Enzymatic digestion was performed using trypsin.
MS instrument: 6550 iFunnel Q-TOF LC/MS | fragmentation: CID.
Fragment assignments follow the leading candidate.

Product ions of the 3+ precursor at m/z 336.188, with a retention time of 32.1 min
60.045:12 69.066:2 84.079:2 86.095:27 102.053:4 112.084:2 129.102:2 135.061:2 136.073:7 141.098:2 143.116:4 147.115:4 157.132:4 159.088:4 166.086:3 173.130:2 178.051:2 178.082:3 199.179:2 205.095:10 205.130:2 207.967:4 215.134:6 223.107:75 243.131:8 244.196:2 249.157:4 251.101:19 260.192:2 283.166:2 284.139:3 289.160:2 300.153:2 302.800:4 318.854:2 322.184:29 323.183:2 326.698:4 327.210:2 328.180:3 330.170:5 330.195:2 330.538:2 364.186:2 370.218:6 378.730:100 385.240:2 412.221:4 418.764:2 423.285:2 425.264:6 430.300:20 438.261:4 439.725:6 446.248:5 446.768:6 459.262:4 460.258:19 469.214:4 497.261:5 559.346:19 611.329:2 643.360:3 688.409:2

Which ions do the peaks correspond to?
a1 (60.045), Imm-K-NH3 (84.079), Imm-L/I (86.095), y1-H2O (129.102), Imm-Y (136.073), y1 (147.115), a2 (223.107), b2 (251.101), internal-PW (284.139), b5^2+ (289.160), y5^2+ (322.184), internal-LGR (327.210), b3 (364.186), y6-NH3^2+ (370.218), y6^2+ (378.730), y7^2+ (460.258), internal-GRPW (497.261), y5 (643.360)

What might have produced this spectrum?
  SYLGRPWK, probability 0.90